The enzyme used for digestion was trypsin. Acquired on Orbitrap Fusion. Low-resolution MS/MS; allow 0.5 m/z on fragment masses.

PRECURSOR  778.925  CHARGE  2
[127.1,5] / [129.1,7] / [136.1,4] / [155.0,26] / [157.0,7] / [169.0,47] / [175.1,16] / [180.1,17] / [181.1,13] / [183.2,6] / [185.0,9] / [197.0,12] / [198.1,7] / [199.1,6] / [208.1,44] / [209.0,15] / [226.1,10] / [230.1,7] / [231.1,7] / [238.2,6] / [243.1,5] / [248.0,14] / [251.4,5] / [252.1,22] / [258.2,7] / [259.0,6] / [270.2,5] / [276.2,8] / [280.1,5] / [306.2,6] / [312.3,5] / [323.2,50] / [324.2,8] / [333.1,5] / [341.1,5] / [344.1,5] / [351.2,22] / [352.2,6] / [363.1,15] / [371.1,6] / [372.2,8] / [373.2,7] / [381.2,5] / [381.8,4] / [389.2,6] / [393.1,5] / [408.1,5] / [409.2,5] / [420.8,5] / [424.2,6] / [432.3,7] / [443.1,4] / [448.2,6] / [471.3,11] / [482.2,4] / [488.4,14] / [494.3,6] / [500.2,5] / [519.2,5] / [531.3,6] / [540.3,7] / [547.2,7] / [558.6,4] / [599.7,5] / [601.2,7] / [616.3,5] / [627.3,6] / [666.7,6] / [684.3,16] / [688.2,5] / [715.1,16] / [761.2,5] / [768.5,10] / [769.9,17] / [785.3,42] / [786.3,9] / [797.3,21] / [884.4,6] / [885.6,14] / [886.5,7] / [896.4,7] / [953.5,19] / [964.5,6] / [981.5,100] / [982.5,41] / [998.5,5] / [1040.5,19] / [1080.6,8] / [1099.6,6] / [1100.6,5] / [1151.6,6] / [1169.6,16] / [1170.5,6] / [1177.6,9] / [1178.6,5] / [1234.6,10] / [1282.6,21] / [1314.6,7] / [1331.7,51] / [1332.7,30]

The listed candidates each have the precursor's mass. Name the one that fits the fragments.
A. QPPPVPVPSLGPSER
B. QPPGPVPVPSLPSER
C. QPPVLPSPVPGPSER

Answer: B
Compare the matched b and y ions: 12 for A, 17 for B and 9 for C.

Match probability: 99%
Matched peaks: 157.0: y1-H2O; 175.1: y1; 208.1: b2-H2O; 226.1: b2; 306.2: b3-NH3; 323.2: b3; 363.1: b4-NH3; 488.4: y4; 601.2: y5; 688.2: y6; 715.1: y14++; 769.9: p-H2O++; 785.3: y7; 786.3: y7 M+1; 884.4: y8; 964.5: y9-NH3; 981.5: y9; 982.5: y9 M+1; 1080.6: y10; 1177.6: y11; 1178.6: y11 M+1; 1234.6: y12; 1314.6: y13-NH3; 1331.7: y13; 1332.7: y13 M+1